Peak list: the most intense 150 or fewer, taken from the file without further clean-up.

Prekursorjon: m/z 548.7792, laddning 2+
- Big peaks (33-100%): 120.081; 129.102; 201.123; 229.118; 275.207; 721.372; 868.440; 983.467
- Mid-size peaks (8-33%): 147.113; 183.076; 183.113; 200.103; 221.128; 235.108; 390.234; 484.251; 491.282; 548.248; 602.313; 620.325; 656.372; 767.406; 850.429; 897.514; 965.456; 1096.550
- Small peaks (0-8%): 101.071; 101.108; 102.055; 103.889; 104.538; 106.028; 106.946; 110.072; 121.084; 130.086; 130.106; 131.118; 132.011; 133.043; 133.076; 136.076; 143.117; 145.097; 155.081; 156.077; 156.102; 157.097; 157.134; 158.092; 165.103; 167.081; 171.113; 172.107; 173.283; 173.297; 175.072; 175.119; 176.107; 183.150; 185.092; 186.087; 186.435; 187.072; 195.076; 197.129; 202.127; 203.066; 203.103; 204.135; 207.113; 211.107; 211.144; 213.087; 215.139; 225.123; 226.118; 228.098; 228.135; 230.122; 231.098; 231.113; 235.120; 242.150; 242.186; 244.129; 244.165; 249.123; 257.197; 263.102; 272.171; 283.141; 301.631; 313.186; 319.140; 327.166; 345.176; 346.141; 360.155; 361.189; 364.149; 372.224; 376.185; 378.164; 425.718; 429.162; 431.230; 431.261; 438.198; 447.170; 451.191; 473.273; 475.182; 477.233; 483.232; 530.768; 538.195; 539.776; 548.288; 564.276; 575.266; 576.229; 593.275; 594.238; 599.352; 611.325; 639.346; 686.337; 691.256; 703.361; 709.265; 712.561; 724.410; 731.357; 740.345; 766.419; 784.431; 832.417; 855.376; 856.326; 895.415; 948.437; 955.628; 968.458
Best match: LDFTETDKK
Est. probability: 99%
Competing matches: none
Mods: none
Molecular formula: C48H77N11O18
Calculated mass: 1095.5448 Da
Explained intensity: 72%
Backbone bonds with an ion: 8 of 8
Neutral mass: 1095.544 Da
What each peak is:
147.113  y1
275.207  y2
390.234  y3
491.282  y4
620.325  y5
721.372  y6
361.189  y6++
868.440  y7
983.467  y8
229.118  b2
376.185  b3
477.233  b4
129.102  y1-H2O
130.086  y1-NH3
257.197  y2-H2O
372.224  y3-H2O
473.273  y4-H2O
602.313  y5-H2O
703.361  y6-H2O
850.429  y7-H2O
425.718  y7-H2O++
965.456  y8-H2O
483.232  y8-H2O++
211.107  b2-H2O
201.123  a2
539.776  precursor-H2O++
1096.550  precursor
203.103  internal TE-CO
213.087  internal TE-H2O
221.128  internal FT-CO
231.098  internal TE
231.113  internal FT-H2O
235.108  internal DF-CO
244.129  internal DK
249.123  internal FT
263.102  internal DF
327.166  internal TDK-H2O
345.176  internal TDK
346.141  internal DFT-H2O
360.155  internal FTE-H2O
364.149  internal DFT
378.164  internal FTE
447.170  internal TETD
101.108  immonium K
102.055  immonium E
120.081  immonium F
121.084  immonium F 13C
130.106  y1-H2O 13C
202.127  a2 13C
230.122  b2 13C

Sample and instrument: The sample under study is from Xenopus laevis. Experimental condition: material: calvaria bone (frontoparietal); time: stage NF60 (metamorphic tadpole). enzyme=trypsin. Instrument: Q Exactive HF-X. Charge deconvolution was applied to those fragments whose charge was readable.